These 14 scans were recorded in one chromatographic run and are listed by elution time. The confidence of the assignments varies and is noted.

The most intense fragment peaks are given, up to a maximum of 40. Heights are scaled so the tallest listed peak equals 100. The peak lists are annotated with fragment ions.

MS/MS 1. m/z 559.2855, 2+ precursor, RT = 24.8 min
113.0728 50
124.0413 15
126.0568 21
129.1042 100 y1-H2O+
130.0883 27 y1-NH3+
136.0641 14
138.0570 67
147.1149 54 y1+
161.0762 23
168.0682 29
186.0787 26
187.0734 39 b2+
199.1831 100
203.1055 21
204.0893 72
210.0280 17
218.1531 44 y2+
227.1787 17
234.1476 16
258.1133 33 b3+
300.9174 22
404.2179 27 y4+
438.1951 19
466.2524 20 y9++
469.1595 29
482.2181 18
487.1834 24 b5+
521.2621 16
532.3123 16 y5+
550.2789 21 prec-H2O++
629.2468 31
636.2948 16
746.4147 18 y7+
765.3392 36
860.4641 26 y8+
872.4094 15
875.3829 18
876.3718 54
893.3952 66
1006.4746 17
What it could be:
#1 [Formyl]-SAANDVKGEAK [0.85]
#2 something else [0.15]
Cleavages seen: 8 of 10
Protein's organism: Carnobacterium divergens

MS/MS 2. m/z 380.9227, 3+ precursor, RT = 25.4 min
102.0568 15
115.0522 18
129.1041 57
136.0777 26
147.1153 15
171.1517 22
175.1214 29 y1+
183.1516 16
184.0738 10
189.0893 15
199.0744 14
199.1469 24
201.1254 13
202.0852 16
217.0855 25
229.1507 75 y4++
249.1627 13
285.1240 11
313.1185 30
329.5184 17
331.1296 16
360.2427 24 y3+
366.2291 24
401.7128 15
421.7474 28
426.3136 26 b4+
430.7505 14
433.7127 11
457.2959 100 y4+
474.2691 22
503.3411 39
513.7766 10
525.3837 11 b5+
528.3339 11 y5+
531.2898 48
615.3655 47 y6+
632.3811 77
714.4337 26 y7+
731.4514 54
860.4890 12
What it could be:
#1 KVVVVSAPGKR selected as M+1 [0.90]
Cleavages seen: 6 of 10

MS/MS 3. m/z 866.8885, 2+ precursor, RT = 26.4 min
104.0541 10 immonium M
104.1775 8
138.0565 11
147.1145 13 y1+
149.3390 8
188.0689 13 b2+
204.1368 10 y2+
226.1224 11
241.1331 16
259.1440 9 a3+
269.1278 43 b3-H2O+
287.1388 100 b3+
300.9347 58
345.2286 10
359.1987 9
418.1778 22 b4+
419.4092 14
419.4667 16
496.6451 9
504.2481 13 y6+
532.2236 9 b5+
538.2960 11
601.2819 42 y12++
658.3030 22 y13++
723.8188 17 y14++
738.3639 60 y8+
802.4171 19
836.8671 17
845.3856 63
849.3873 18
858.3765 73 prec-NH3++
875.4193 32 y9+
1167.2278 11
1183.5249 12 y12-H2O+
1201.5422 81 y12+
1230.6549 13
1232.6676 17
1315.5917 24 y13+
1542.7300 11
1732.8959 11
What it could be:
#1 [Carbamyl]-GSVMNPNDHPHGGGEGK [0.85]
#2 something else [0.15]
Cleavages seen: 9 of 16

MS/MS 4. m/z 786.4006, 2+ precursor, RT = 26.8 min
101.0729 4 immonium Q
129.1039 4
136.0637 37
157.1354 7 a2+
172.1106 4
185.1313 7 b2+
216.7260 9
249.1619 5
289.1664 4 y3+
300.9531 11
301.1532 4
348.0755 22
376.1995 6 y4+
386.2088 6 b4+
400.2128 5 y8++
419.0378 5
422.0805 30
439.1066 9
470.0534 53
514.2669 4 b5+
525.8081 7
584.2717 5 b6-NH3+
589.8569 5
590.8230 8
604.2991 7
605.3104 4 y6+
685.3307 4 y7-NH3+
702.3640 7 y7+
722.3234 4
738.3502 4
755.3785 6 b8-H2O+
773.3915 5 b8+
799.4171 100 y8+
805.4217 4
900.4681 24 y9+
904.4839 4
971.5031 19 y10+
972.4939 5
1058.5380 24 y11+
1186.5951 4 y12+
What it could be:
#1 ALSNQSATPPTQSGGR [0.99]
Cleavages seen: 10 of 15
Peptide ends: one end was not made by the enzyme

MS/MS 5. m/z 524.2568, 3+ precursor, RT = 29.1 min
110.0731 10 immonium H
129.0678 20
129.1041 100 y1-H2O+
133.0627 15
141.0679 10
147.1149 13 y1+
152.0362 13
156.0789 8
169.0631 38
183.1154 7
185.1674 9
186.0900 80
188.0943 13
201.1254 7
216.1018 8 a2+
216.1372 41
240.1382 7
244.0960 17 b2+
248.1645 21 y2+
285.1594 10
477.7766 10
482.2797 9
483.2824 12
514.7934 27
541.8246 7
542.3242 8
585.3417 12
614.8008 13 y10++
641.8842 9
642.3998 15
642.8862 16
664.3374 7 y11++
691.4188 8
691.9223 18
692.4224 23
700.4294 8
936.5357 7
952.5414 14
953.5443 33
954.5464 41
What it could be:
#1 DQVSQEEIAH[Carbamidomethyl]ETK [0.30]
#2 something else [0.70]

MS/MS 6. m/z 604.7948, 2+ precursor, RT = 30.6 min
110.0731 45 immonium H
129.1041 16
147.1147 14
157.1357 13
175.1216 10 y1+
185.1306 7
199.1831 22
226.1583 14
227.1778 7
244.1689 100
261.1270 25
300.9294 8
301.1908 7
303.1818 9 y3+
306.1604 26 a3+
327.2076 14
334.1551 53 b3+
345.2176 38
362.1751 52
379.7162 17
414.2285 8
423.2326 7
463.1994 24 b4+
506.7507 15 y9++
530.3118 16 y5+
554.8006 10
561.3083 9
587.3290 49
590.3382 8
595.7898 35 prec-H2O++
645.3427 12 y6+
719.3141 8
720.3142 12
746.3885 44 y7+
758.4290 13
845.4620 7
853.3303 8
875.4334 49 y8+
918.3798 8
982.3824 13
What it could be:
#1 VN[Ammonia-loss]HETDNIGAR [0.75]
#2 something else [0.25]

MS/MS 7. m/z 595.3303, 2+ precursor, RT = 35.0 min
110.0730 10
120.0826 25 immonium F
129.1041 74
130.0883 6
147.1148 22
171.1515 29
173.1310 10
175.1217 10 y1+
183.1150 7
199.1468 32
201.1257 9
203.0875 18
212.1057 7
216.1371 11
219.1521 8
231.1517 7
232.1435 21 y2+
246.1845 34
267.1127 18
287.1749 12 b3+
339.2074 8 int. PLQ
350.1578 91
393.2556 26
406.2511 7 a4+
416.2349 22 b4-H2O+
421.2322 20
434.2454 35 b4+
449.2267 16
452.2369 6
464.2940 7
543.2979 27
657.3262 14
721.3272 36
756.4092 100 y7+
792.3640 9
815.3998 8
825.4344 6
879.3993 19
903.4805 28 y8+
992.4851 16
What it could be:
#1 ASKFPLQAN[Deamidated]GR [0.50]
#2 something else [0.50]

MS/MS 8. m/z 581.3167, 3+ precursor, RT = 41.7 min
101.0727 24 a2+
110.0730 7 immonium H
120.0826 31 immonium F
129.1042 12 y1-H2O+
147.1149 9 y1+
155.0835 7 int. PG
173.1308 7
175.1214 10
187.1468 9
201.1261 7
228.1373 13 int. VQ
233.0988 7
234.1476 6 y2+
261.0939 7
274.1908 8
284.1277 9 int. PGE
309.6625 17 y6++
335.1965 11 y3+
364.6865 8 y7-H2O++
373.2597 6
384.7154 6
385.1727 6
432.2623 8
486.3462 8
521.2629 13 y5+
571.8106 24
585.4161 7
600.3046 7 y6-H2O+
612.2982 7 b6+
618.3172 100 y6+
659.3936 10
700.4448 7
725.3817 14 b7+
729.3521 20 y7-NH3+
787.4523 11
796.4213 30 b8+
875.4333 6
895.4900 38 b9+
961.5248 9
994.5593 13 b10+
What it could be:
#1 AGFQAHLAVVQPGETSK selected as M+2 [0.99]
Cleavages seen: 10 of 16
Protein's organism: Carnobacterium divergens

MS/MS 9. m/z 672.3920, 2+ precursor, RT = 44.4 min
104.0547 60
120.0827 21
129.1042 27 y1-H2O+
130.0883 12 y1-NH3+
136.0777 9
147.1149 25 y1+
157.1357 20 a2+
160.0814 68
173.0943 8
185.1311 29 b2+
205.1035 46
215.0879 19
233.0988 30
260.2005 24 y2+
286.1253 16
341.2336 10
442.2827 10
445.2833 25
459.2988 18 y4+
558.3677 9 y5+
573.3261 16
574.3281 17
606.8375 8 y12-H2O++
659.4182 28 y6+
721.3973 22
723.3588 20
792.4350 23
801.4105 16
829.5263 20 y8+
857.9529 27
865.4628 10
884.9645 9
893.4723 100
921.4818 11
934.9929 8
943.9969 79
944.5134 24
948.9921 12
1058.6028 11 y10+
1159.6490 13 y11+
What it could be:
#1 IATNN[Deamidated]GLTVAQLK [0.80]
#2 IATN[Deamidated]NGLTVAQLK [0.20]

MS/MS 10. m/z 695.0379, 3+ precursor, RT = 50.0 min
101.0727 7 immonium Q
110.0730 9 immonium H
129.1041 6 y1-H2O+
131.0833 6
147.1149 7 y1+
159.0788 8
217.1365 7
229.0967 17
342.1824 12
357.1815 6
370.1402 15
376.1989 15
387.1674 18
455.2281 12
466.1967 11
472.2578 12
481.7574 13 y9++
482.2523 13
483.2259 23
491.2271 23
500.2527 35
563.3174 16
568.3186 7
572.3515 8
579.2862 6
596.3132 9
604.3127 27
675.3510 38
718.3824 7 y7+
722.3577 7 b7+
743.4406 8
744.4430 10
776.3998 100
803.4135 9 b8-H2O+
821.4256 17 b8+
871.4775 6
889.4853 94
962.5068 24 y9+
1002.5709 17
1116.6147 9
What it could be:
#1 LSHPDATVIGQPFSNLADAK selected as M+2 [0.90]
Cleavages seen: 5 of 19

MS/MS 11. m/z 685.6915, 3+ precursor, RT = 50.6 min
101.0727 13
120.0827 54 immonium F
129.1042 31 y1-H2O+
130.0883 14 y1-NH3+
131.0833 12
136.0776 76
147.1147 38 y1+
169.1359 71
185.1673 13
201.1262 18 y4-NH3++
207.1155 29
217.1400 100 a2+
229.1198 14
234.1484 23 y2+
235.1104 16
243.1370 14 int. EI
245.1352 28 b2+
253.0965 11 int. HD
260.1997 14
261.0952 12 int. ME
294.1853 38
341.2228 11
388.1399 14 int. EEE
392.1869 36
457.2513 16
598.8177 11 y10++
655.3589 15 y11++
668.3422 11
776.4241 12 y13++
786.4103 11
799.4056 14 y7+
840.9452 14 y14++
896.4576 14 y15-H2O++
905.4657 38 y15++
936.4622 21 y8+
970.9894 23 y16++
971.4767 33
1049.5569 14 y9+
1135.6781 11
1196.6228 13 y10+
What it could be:
#1 IMEEEILFLHHDEALSK selected as M+1 [0.99]
Cleavages seen: 11 of 16

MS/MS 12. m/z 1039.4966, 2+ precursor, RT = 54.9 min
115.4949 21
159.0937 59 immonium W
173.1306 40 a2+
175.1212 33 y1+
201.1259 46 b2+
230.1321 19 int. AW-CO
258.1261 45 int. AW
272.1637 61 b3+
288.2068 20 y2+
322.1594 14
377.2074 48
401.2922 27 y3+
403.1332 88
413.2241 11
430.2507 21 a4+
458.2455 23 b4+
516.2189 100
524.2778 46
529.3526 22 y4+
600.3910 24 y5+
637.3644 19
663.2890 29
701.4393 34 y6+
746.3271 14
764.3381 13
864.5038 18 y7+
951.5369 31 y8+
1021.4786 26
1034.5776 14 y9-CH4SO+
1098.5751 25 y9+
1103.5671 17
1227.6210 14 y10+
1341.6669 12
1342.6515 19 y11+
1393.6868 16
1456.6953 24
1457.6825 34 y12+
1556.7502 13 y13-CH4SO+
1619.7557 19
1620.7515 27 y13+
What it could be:
#1 TVAWYDN[Deamidated]EM[Oxidation]SYTAQLIR [0.75]
#2 TVAWYDNEM[Oxidation]SYTAQLIR selected as M+1 [0.25]
Protein's organism: Carnobacterium divergens

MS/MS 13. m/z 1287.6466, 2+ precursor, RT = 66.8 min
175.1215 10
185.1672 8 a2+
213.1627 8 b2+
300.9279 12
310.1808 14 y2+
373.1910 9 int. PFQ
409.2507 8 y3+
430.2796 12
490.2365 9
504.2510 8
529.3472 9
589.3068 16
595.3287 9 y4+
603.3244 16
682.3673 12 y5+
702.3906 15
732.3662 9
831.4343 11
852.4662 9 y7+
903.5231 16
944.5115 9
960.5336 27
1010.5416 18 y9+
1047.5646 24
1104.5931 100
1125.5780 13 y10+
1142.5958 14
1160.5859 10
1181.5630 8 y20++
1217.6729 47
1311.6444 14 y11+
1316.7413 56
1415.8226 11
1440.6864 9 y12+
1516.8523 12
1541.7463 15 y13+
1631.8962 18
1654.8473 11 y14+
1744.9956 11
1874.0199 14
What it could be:
#1 LVYN[Deamidated]GPFQLTEWDGTGLSWVYK [0.90]
Cleavages seen: 12 of 21

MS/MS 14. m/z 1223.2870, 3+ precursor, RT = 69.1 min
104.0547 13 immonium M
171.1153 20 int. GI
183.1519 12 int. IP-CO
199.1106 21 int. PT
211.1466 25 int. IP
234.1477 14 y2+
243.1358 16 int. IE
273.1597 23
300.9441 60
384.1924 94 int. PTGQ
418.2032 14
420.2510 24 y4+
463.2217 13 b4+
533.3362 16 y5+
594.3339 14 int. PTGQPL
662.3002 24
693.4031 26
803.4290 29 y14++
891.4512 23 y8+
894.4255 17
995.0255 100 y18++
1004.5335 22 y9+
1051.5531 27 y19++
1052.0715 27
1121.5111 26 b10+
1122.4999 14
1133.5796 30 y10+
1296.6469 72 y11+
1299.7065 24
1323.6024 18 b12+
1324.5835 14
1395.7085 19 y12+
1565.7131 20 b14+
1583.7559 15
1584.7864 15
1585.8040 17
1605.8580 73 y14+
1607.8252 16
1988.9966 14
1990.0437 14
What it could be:
#1 YIEGISDDDIMALEIPTGQPLVYELNEDLSVSK selected as M+1 [0.90]
Cleavages seen: 14 of 32
Protein's organism: Carnobacterium divergens

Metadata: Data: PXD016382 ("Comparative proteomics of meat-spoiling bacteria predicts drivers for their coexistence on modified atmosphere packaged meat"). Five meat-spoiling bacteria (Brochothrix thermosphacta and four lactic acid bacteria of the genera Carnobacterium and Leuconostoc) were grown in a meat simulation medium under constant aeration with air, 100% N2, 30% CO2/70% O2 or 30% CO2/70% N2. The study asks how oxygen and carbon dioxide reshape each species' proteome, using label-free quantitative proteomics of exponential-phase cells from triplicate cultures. Sample conditions: material: bacterial cells; medium: meat simulation medium; time: exponential growth phase. The protein sample was treated with trypsin for digestion. Precursors were fragmented using HCD; instrument: Q Exactive HF-X.